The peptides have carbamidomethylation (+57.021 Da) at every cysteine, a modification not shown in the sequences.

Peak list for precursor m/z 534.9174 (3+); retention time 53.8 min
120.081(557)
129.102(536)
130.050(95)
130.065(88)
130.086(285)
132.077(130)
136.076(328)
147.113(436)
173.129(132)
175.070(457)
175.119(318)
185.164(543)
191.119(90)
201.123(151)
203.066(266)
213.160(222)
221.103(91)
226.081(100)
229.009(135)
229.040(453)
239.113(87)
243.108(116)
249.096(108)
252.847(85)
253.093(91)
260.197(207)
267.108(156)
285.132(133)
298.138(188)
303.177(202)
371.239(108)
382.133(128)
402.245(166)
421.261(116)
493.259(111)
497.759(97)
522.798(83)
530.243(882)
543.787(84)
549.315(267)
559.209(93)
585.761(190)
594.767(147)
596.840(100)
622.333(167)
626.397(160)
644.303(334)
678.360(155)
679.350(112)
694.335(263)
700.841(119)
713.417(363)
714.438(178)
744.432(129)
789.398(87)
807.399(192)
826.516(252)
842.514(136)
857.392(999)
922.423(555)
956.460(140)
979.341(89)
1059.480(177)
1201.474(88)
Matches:
- DSLVEHDEEFVQR, almost certain
PTMs: none | Molecular formula: C68H103N19O26 | Precursor mass error: -1.1 ppm | Bond coverage: 11 of 12 | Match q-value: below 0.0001 | Source protein: Protein prune homolog 2 (PRUNE2, Q8WUY3) | Organism: Homo sapiens | Order taken from the database: D1-S2
Explained peaks: Imm-F 120.081, a_2 175.070, y_1 175.119, b_2 203.066, b_3-H2O 298.138, y_2 303.177, internal-EHD 382.133, y_3 402.245, y_8++ 530.243, y_4 549.315, y_9-H2O++ 585.761, y_9++ 594.767, y_10++ 644.303, y_5 678.360, y_11++ 700.841, y_6-H2O 789.398, y_6 807.399, y_7 922.423, y_8 1059.480

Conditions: The biological material was derived from Homo sapiens. The protein sample was treated with trypsin for digestion. Data were collected with HCD fragmentation on Orbitrap Eclipse.